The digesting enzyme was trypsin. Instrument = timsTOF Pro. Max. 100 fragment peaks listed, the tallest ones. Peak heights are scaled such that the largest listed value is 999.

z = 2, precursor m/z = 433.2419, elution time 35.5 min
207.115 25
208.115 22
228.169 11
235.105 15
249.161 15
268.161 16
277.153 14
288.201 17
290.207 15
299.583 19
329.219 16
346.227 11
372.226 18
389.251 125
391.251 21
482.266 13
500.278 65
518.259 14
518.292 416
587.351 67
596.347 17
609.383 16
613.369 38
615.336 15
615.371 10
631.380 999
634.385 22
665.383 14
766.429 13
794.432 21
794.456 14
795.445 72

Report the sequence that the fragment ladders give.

The precursor is at m/z 433.2419, its charge is 2+, and its neutral mass is 864.469 Da.

Start at 19.018 (water plus a proton) and follow the y series from the C-terminus:
y2 288.201: +269.183 = a gap consistent with L/I + R
y3 389.251: +101.050 = T
y4 518.292: +129.041 = E
y5 631.380: +113.088 = L/I
y6 794.432: +163.052 = Y
Delta mass, final y ion to intact peptide (MH+): 71.04 = A

The steps fix AYLET[269.183], where a mass stands for residues that they leave open. Each L may be isoleucine.

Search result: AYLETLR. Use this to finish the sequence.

269.183: LR, 269.185 by calculation
The peptide's calculated mass is 864.471 Da.

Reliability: almost certain
Annotated peaks:
y2+ +LR 288.201
y3+ +T 389.251
y4+ +E 518.292
y5+ +L 631.380
y6+ +Y 794.432
b2+ +AY 235.105
y3-NH3+ 372.226
y4-H2O+ 500.278
y5-H2O+ 613.369
a2+ 207.115
int YL-CO 249.161
int YL 277.153